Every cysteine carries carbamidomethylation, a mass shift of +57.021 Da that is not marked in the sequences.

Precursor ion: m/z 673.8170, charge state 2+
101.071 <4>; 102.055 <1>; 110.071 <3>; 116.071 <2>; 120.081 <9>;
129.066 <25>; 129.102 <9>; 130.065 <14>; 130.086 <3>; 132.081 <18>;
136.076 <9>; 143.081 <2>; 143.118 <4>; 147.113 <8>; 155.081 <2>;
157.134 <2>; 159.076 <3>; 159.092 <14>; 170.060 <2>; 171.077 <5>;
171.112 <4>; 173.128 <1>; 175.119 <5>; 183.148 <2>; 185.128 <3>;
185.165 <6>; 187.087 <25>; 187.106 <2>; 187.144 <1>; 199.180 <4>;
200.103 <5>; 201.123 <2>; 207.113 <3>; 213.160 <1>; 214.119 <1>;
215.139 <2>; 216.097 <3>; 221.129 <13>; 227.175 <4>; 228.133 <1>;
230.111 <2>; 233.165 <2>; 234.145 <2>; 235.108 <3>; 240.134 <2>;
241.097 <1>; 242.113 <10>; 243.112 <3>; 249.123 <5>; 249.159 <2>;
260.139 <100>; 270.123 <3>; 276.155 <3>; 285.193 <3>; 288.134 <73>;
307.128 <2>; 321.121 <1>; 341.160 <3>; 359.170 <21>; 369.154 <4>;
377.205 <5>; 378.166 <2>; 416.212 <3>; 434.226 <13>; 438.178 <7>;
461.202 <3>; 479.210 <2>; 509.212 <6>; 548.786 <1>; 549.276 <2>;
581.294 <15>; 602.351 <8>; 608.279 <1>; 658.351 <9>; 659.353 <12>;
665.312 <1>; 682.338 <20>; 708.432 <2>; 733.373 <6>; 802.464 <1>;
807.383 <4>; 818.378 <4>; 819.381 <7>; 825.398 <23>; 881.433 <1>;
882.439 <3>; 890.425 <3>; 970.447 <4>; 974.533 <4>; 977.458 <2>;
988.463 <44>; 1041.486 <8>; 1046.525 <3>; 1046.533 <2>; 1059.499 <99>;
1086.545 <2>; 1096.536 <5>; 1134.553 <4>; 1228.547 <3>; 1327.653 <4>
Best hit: TWAYE(+14.02)TFGTEK
Reliability: very likely
Molecular formula: C63H87N13O20 | Precursor error: +0.3 ppm | Share of listed intensity explained: 64% | Neutral mass: 1345.619 Da | Stretches of unproven order: T1-W2
Peaks accounted for: 147.113 is y(1) | 276.155 is y(2) | 377.205 is y(3) | 434.226 is y(4) | 581.294 is y(5) | 682.338 is y(6) | 825.398 is y(7) | 988.463 is y(8) | 1059.499 is y(9) | 288.134 is b(2) | 359.170 is b(3) | 129.102 is y(1)-H2O | 130.086 is y(1)-NH3 | 416.212 is y(4)-H2O | 807.383 is y(7)-H2O | 1041.486 is y(9)-H2O | 1228.547 is y(10)-NH3 | 270.123 is b(2)-H2O | 341.160 is b(3)-H2O | 260.139 is a(2) | 665.312 is precursor-NH3²⁺ | 159.076 is internal GT | 207.113 is internal AY-CO | 221.129 is internal TF-CO | 235.108 is internal AY | 249.123 is internal TF | 307.128 is internal YE(+14.02) | 378.166 is internal AYE(+14.02) | 479.210 is internal AYE(+14.02)T | 102.055 is imm E | 120.081 is imm F | 136.076 is imm Y | 159.092 is imm W

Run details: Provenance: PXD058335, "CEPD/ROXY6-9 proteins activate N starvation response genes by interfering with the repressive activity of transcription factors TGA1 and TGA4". Species sampled: Arabidopsis thaliana. Sample details: strain: Col-0; material: root; treatment: biotin 150 µM, 1 h; extract: streptavidin pull-down of biotinylated proteins. Enzyme: trypsin. Source instrument: Q Exactive HF. Fragment peaks have been charge-reduced to 1+ wherever their charge could be determined.